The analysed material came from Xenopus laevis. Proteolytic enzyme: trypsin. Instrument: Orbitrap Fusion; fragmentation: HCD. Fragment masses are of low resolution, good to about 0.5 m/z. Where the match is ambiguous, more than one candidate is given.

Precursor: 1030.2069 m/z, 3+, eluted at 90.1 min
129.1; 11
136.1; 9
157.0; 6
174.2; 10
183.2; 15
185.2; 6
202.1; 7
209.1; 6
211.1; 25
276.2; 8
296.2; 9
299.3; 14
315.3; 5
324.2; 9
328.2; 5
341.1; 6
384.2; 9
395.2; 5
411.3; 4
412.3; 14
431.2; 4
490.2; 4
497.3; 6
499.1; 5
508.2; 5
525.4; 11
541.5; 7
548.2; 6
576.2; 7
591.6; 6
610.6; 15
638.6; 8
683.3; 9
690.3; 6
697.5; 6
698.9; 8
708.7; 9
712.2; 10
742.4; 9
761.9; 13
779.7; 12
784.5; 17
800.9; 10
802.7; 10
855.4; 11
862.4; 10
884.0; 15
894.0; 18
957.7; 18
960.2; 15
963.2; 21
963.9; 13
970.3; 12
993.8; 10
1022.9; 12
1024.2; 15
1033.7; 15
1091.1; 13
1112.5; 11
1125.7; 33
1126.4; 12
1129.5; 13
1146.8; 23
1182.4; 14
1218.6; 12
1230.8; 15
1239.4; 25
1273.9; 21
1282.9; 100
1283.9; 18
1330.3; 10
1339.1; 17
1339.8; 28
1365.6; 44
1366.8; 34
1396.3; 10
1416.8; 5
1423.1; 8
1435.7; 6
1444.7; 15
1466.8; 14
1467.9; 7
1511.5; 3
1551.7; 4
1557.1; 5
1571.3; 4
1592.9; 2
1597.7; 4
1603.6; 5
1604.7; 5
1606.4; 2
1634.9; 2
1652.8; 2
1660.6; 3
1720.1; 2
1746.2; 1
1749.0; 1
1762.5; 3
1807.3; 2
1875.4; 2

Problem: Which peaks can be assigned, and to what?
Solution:
1282.9: y24++
1365.6: y13
1366.8: y13 13C
1125.7: y21++
1239.4: y23++
1339.1: y25++
1033.7: y19++
1444.7: y27++
1466.8: y14
1182.4: y22++
299.3: b3
412.3: b4
970.3: y8
855.4: y7
1112.5: y10
525.4: b5
862.4: b16++
802.7: y15++
1330.3: y25-H2O++
174.2: a2
384.2: a4
136.1: immonium Y
742.4: y6
276.2: y2
202.1: b2
157.0: y1-H2O
1603.6: y15
508.2: b5-NH3
1604.7: y15 13C
395.2: b4-NH3
328.2: y5++

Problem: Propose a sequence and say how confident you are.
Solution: NSPLISNLALYDIAHTPGVAADLSHIETR (near certain)

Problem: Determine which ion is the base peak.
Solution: The identity of the m/z 1282.9 peak is y24++: the last 24 residues (SNLALYDIAHTPGVAADLSHIETR), charge 2+.

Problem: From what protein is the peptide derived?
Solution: Malate dehydrogenase (mdh2.L, Q6B4U5), residues 46 to 74; number of other genes with the same peptide: 2.

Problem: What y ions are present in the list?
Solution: y2, y5, y6, y7, y8, y10, y13, y14, y15, y19, y21, y22, y23, y24, y25 and y27.

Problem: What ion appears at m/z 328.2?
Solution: The ion observed at m/z 328.2 is y5++. It represents the last 5 residues (HIETR), charge 2+.